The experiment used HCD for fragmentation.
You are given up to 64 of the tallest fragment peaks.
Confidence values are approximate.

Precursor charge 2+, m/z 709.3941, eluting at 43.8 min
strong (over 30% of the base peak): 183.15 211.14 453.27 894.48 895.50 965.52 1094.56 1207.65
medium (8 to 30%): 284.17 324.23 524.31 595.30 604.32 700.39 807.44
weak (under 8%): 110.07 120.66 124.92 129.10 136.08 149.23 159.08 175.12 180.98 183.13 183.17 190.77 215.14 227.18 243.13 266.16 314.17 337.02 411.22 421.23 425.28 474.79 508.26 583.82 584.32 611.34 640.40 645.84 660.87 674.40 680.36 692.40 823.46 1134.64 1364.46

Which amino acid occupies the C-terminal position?
Lysine [K].

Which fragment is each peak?
imm(H) = 110.07, y1-H2O = 129.10, AS internal = 159.08, a2 = 183.15, b2 = 211.14, LE-CO internal = 215.14, IL internal = 227.18, LE internal = 243.13, y2-H2O = 266.16, y2 = 284.17, LEA internal = 314.17, b3 = 324.23, y3 = 421.23, a4 = 425.28, b4 = 453.27, y4 = 508.26, b5 = 524.31, y5 = 595.30, y11^2 = 604.32, b6 = 611.34, y12^2 = 660.87, b7-H2O = 692.40, parent-H2O^2 = 700.39, y7 = 807.44, y8 = 894.48, y9 = 965.52, y10 = 1094.56, y11 = 1207.65

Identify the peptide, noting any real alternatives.
1. PILEASVLSSHHK | 99%

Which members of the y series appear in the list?
y2, y3, y4, y5, y7, y8, y9, y10, y11 and y12.

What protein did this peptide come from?
Adiponectin receptor protein 2 (ADIPOR2, Q86V24), residues 44 to 56.

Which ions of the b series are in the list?
b2, b3, b4, b5 and b6.